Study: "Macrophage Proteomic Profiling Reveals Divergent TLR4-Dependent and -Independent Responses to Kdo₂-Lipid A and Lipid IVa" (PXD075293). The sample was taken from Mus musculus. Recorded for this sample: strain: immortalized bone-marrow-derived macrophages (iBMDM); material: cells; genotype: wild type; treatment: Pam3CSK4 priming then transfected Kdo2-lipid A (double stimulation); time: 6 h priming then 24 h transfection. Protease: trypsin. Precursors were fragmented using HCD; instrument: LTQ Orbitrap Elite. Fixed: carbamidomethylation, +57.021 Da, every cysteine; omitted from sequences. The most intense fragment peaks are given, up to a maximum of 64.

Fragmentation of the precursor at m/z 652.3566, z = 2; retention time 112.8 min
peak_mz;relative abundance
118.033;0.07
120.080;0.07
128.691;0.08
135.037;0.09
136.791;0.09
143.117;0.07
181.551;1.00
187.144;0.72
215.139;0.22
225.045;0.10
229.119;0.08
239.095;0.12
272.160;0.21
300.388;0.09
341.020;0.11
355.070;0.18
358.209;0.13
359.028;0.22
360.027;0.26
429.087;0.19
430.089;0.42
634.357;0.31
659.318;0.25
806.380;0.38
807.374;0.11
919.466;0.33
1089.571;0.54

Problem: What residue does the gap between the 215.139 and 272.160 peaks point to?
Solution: A residue mass of 57.021, that of glycine (G), matches the observed gap of 57.021.

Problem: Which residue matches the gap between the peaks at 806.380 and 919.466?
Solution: For a gap of 113.086, the match is leucine or isoleucine (L/I), with residue mass 113.084.

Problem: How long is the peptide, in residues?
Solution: The peptide has 12 residues.

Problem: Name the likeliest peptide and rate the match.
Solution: TIGLLFWDGPGK
Match confidence: almost certain

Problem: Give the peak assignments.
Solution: 120.08 is F immonium, 187.14 is a2, 215.14 is b2, 272.16 is b3, 358.21 is y4, 659.32 is y6, 806.38 is y7, 919.47 is y8, 1089.57 is y10

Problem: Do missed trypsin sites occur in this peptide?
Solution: Missed sites: 0.

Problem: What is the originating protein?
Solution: Inter-alpha-trypsin inhibitor heavy chain H4 (ITIH4, Q3T052, Bos taurus), residues 830 to 841.

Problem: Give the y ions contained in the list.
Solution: y4, y6, y7, y8 and y10.

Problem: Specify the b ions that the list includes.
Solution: b2 and b3.